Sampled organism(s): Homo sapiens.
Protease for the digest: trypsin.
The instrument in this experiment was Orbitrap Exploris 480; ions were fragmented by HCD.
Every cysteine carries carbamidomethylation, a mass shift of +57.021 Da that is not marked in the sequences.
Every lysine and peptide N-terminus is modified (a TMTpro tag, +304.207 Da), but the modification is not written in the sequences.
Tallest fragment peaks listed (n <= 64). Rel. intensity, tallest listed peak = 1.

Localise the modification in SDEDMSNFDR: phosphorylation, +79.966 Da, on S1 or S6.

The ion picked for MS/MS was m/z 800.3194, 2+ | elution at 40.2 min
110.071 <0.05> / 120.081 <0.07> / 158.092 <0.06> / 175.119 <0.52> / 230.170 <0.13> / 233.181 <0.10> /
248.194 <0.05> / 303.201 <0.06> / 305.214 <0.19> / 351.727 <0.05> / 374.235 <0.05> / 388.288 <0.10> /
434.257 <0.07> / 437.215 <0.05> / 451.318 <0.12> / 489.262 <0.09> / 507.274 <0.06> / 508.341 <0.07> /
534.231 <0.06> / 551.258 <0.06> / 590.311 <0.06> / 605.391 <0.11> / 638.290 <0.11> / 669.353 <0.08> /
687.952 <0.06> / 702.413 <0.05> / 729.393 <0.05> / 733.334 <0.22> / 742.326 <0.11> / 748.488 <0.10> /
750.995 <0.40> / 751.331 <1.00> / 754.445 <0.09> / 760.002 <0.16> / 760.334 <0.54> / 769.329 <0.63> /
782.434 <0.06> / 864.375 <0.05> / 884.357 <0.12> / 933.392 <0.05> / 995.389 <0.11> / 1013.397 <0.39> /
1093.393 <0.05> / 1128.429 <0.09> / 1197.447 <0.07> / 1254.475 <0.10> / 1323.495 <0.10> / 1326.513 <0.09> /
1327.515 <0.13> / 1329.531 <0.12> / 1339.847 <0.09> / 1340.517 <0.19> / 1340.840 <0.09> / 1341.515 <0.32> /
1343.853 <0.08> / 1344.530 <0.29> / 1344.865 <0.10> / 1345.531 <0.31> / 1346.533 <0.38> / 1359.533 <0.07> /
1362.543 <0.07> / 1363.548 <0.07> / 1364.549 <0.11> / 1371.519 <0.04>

The site of modification is S1; the peptide is S[+79.9663]DEDMSNFDR. The site that agrees with y(6) at 769.329, y(7) at 884.357 and y(8) at 1013.397 is S1 and not S6.

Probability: 0.99
Peak labels: 175.119 -> y(1), 437.215 -> y(3), 551.258 -> y(4), 638.290 -> y(5), 769.329 -> y(6), 884.357 -> y(7), 1013.397 -> y(8), 1128.429 -> y(9), 158.092 -> y(1)-NH3, 534.231 -> y(4)-NH3, 995.389 -> y(8)-H2O, 489.262 -> b(2)-H3PO4, 733.334 -> b(4)-H3PO4, 864.375 -> b(5)-H3PO4, 751.331 -> parent-H3PO4++, 120.081 -> imm(F), 305.214 -> cleaved tag